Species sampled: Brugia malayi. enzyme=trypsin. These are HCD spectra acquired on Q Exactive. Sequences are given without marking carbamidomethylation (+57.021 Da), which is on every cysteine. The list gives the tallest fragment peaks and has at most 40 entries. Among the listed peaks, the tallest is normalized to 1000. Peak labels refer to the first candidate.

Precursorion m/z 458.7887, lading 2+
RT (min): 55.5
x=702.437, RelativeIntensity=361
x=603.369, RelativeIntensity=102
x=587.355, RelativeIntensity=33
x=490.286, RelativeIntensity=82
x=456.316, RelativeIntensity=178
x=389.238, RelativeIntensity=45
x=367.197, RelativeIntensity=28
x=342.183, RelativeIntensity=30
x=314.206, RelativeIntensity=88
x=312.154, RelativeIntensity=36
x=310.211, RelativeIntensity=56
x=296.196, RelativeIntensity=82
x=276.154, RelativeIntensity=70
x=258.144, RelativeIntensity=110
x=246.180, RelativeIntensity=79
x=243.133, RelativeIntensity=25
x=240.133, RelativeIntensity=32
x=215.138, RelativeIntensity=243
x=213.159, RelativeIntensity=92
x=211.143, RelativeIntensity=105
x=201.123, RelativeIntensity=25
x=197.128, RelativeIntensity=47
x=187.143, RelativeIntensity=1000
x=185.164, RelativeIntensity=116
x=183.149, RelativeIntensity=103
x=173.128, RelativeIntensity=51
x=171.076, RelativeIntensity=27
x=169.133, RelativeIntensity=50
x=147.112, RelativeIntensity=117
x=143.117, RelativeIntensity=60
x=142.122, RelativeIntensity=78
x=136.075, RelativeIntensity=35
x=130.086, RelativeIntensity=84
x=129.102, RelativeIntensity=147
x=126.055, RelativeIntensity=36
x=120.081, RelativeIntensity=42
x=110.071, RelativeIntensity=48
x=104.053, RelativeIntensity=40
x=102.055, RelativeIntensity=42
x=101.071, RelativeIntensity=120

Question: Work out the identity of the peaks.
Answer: E immonium 102.055, y1-H2O+ 129.102, y1-NH3+ 130.086, y1+ 147.112, internal IV-CO 185.164, a2+ 187.143, b2-H2O+ 197.128, internal IV 213.159, b2+ 215.138, internal LE 243.133, y2-H2O+ 258.144, y2+ 276.154, b3-H2O+ 296.196, b3+ 314.206, y3+ 389.238, y4+ 490.286, y5+ 603.369, y6+ 702.437

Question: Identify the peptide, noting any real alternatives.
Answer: TIVLTLEK
Assignment confidence: secure

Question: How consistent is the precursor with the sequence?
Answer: The deviation from the calculated m/z of 458.7893 is -1.3 ppm.

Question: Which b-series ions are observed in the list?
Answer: b2 and b3.

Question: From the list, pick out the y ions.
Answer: y1, y2, y3, y4, y5 and y6.